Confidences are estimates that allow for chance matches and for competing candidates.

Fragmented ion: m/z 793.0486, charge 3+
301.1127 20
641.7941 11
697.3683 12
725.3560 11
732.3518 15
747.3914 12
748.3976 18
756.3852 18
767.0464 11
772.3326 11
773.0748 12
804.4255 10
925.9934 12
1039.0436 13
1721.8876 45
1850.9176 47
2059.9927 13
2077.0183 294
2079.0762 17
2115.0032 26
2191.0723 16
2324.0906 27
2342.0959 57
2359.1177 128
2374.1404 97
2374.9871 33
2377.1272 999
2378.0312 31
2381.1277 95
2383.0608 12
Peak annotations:
m/z 747.3914: y14 2+
m/z 1721.8876: y16 +DL
m/z 1850.9176: y17 +E
m/z 2077.0183: y19 +PE
m/z 2191.0723: y20 +N
m/z 301.1127: b3 +EGN
m/z 2059.9927: y19-NH3
m/z 2377.1272: p
Candidate peptides: {"EGNPEEDLTADRTNAQAAALYK": "60%"}
Observed mass: 2376.124 Da

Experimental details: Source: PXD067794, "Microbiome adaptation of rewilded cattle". The material is from Bos taurus. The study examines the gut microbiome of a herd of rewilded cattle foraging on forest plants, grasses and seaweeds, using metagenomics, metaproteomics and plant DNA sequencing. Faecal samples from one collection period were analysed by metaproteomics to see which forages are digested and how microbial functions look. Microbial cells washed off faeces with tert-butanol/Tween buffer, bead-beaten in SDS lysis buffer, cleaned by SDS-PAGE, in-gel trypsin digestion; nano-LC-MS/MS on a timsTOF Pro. Conditions of this sample: material: feces; setting: rewilded free-ranging herd, forest and coastal foraging; extract: microbial cell protein, in-gel tryptic digest. Digestion of the proteins employed trypsin. These spectra were measured on timsTOF Pro.